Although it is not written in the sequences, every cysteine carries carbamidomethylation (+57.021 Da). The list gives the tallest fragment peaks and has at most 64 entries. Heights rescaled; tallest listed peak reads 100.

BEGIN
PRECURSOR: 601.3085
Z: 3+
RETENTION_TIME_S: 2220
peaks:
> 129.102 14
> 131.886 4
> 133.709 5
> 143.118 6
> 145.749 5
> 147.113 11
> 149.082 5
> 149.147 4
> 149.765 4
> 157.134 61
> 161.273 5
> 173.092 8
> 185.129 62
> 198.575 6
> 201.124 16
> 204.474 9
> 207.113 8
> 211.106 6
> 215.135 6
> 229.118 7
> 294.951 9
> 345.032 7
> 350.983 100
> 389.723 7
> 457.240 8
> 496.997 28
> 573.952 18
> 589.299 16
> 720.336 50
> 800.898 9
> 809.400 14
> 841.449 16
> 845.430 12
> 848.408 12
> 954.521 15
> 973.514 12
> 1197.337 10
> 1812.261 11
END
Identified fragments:
- y1, 147.11
- y5, 589.30
- y6, 720.34
- y7, 848.41
- y13^2+, 809.40
- b2, 185.13
- b7, 841.45
- b8, 954.52
- y1-H2O, 129.10
- y2-NH3, 201.12
- y4-NH3, 457.24
- y13-NH3^2+, 800.90
- a2, 157.13
Matches:
1. IAELREELQMDQQAK	very likely
Modified residues: none
Chemical formula: C75H128N22O27S
Monoisotopic mass: 1800.9040 Da
Mass error: -0.2 ppm
Bonds covered: 6 of 14
Organism: Homo sapiens
Residues whose order the peaks leave open: I1-A2, E3-E7, D11-A14

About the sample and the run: Organism: Homo sapiens. Proteins were cut into peptides with trypsin. Spectra were acquired by HCD fragmentation.